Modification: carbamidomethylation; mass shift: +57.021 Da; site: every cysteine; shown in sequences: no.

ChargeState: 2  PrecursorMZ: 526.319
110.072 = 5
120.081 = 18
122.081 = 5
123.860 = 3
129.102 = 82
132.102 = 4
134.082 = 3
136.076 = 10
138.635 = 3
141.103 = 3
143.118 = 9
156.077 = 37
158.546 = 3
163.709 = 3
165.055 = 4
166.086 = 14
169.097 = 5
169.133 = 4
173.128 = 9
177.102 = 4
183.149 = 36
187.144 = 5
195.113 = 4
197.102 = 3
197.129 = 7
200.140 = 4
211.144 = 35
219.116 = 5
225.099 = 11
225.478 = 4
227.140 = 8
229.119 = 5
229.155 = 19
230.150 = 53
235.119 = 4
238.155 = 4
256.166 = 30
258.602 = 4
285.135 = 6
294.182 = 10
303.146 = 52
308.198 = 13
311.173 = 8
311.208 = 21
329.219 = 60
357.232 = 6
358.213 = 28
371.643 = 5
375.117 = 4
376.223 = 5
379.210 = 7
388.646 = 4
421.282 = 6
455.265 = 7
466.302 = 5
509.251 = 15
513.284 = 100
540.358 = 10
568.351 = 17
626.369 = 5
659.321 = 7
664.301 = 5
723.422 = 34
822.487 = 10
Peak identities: 156.077: y1 +H | 303.146: y2 +F | 513.284: y4 +PI | 626.369: y5 +I | 723.422: y6 +P | 822.487: y7 +V | 230.150: b2 +TK | 329.219: b3 +V | 285.135: y2-H2O | 311.208: b3-H2O | 169.133: int. VP-CO | 183.149: int. PI-CO | 197.129: int. VP | 211.144: int. PI | 308.198: int. PIP | 358.213: int. PIF | 421.282: int. PIPI | 568.351: int. PIPIF | 110.072: imm H | 120.081: imm F
Putative peptide: TKVPIPIFH (confidence 0.99)
PTMs: none; Intensity explained: 59%; Bond coverage: 6 of 8; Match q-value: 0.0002; Protein match: Uncharacterized protein byn-1 (byn-1, Q20932); Protein's organism: Caenorhabditis elegans; Residues whose order the peaks leave open: T1-K2, P6-I7

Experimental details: Sampled organism(s): Caenorhabditis elegans. Proteins were digested with chymotrypsin.